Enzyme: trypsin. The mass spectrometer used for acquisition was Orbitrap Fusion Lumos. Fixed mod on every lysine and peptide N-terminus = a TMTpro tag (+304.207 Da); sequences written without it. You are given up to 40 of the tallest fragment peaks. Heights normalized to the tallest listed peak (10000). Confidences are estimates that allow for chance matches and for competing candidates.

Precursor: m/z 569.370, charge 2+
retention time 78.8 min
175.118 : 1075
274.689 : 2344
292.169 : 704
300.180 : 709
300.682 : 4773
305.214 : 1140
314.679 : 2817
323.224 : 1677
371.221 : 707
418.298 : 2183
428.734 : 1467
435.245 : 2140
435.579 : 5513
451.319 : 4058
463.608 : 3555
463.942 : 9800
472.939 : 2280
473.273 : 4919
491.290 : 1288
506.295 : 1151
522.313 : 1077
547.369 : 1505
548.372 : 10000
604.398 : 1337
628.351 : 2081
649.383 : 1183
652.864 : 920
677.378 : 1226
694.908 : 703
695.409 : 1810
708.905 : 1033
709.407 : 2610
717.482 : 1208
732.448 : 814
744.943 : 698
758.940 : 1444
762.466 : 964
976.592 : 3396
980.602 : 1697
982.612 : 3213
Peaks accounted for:
- 175.12: y1
- 604.40: b3
- 717.48: b4
- 305.21: intact tag
Leading candidate: SVLIFVR
Reliability: 90%
Other contenders: none in contention
PTMs: only the fixed ones | Molecular formula: C48[13C]7H93N11[15N]2O12 | Calculated mass: 1136.7242 Da | Bonds covered: 3 of 6 | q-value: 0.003